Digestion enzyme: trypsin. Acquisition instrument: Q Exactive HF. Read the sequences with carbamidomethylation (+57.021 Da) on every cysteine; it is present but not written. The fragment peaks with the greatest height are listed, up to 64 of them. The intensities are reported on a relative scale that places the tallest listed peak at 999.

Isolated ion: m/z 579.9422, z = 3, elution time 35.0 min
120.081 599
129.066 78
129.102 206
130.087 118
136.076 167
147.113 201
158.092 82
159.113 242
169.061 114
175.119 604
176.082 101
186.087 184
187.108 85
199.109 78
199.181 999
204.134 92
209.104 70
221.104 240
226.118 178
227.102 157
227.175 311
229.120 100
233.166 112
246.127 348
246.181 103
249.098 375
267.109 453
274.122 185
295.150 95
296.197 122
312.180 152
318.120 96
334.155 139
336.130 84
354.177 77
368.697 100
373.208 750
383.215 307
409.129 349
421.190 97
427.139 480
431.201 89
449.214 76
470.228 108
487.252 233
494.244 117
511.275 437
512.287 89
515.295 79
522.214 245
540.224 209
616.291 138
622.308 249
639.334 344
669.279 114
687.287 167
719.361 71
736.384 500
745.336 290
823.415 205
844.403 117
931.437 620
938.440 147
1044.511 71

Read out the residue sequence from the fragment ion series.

Converting the precursor at m/z 579.9422 (3+) to neutral mass gives 1736.805 Da.

Here is the y series, read from the C-terminus and starting from water plus a proton (19.018):
y1 175.119: +156.101 = R
y2 312.180: +137.061 = H
y3 383.215: +71.035 = A
y4 511.275: +128.060 = Q
y5 639.334: +128.059 = Q
y6 736.384: +97.050 = P
y7 823.415: +87.031 = S
y8 938.440: +115.025 = D
Last y ion to whole peptide (MH+): 799.37 = a gap, not read here

The b ions, taken from the N-terminus, build up from a proton (1.007):
b2 267.109: +266.102 = possibly E + H
b3 427.139: +160.030 = C(+57.02)
b4 540.224: +113.085 = L/I
b5 687.287: +147.063 = F

Between the cleavages of b 687.287 and y 938.440, by the precursor mass: 113.09 = L/I

What the steps support is [gap 266.102]CLFLDSPQQAHR; they leave the rest open. Each L may be isoleucine.

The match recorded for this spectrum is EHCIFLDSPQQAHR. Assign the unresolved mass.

266.102: EH, 266.102 by calculation
Total: 1736.805 Da calculated, 1736.805 Da from the precursor.

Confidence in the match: high
Peak annotations: 175.119 y1 | 312.180 y2 | 383.215 y3 | 511.275 y4 | 639.334 y5 | 736.384 y6 | 368.697 y6 2+ | 823.415 y7 | 938.440 y8 | 267.109 b2 | 427.139 b3 | 540.224 b4 | 687.287 b5 | 158.092 y1-NH3 | 295.150 y2-NH3 | 494.244 y4-NH3 | 622.308 y5-NH3 | 719.361 y6-NH3 | 249.098 b2-H2O | 409.129 b3-H2O | 522.214 b4-H2O | 669.279 b5-H2O | 209.104 internal AH | 226.118 internal PQ | 229.120 internal LD | 246.127 internal CI-CO | 274.122 internal CI | 354.177 internal PQQ | 421.190 internal CIF | 120.081 immonium F